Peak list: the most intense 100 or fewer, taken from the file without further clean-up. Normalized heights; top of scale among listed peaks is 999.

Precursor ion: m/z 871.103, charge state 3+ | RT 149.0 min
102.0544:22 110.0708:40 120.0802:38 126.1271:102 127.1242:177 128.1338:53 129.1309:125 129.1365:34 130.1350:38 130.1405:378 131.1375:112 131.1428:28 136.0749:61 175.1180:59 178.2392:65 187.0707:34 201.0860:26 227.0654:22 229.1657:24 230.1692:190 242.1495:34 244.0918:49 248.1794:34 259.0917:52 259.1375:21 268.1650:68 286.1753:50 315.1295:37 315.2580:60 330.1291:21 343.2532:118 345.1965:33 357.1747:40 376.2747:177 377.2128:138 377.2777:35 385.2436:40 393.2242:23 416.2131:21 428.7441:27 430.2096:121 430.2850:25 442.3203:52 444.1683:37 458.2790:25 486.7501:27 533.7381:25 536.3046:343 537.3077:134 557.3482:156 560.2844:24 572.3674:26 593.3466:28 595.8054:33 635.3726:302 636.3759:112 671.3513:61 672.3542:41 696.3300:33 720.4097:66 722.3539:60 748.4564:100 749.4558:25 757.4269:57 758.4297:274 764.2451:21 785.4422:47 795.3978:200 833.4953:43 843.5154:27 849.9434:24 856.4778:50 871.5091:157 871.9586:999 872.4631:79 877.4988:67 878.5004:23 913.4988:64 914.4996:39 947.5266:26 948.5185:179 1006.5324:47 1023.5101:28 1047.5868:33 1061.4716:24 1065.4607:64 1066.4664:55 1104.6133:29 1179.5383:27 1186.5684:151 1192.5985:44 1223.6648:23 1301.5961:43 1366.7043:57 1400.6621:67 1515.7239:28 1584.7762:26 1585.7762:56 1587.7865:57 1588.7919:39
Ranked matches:
1. VSVVC(cam)QDNYIIQDAEEIVC(cam)K(tmt)	near certain, 99%
Chemical formula: C109[13C]4H184N27[15N]O38S2 | Monoisotopic mass: 2610.2872 Da | Matched intensity: 40% | Bond coverage: 10 of 19 | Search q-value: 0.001 | Taxon: Felis catus
Identified fragments: 130.1405 reporter, 536.3046 y2, 635.3726 y3, 230.1692 tag ion, 127.1242 reporter, 376.2747 y1, 537.3077 y2 isotope, 129.1309 reporter, 131.1375 reporter, 636.3759 y3 isotope, 126.1271 reporter, 748.4564 y4, 268.1650 b3-H2O, 877.4988 y5, 1065.4607 b9, 136.0749 immonium Y, 1066.4664 b9 isotope, 128.1338 reporter, 286.1753 b3, 1006.5324 y6, 1192.5985 y8, 357.1747 internal-IQD, 385.2436 b4, 130.1350 reporter, 444.1683 internal-QDAE, 315.1295 internal-QDA, 377.2777 y1 isotope, 129.1365 reporter, 131.1428 reporter, 749.4558 y4 isotope, 878.5004 y5 isotope, 102.0544 immonium E, 330.1291 internal-AEE

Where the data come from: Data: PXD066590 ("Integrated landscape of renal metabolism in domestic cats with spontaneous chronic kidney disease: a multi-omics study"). The sample was sourced from Felis catus. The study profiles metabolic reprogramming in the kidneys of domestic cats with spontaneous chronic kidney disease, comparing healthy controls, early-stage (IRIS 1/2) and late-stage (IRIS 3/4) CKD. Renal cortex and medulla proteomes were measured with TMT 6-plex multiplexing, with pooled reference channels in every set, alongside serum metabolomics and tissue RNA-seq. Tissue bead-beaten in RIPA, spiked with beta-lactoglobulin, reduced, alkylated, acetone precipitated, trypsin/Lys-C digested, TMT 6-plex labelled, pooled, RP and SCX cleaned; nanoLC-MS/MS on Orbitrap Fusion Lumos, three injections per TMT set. Recorded for this sample: material: kidney cortex. Digestion of the proteins employed trypsin. Measurements were performed with Orbitrap Fusion Lumos as the instrument.